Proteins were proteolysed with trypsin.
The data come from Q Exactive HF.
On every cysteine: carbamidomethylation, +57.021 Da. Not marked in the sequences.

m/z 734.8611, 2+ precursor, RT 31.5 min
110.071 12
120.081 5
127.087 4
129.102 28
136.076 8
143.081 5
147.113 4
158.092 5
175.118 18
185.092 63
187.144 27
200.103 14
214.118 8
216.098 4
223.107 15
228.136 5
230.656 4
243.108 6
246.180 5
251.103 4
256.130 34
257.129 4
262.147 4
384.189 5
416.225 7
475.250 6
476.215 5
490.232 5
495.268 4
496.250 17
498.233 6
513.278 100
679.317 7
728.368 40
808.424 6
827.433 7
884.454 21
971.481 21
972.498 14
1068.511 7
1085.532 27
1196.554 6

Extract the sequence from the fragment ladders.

The precursor is at m/z 734.8611, its charge is 2+, and its neutral mass is 1467.708 Da.

y series | from C-terminus | start H2O + H+ (19.018):
y1 175.118: +156.100 = R
y2 262.147: +87.029 = S
y4 416.225: +154.078 = a gap that could be G + P
y5 513.278: +97.053 = P
y7 728.368: +215.090 = a gap that could be N + T, or Q + S
y8 827.433: +99.065 = V
y9 884.454: +57.021 = G
y10 971.481: +87.027 = S
y11 1085.532: +114.051 = N
Step from the last y ion to MH+: 383.18 = a gap of unknown composition

b series, read from the N-terminus, beginning at a proton (1.007):
b2 185.092: +184.085 = a gap that could be P + S
b3 256.130: +71.038 = A
b4 384.189: +128.059 = Q
b5 498.233: +114.044 = N

Sequence with mass gaps: <gap 184.085>AQNSGV<gap 215.090>P<gap 154.078>SR.

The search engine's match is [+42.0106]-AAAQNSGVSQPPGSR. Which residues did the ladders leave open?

- [+42.0106]-AA: calculated 184.085, observed 184.085
- SQ: calculated 215.091, observed 215.090
- PG: calculated 154.074, observed 154.078
Whole peptide: calculated 1467.707 Da, measured 1467.708.

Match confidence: very high, 99%
Fragment ions: 143.081 [AA internal], 158.092 [y1-NH3], 175.118 [y1], 185.092 [b2], 200.103 [AQ internal], 216.098 [SQ internal], 228.136 [a3], 243.108 [QN internal], 256.130 [b3], 262.147 [y2], 384.189 [b4], 416.225 [y4], 495.268 [y5-H2O], 496.250 [y5-NH3], 498.233 [b5], 513.278 [y5], 728.368 [y7], 827.433 [y8], 884.454 [y9], 971.481 [y10], 1068.511 [y11-NH3], 1085.532 [y11], 1196.554 [y12-NH3]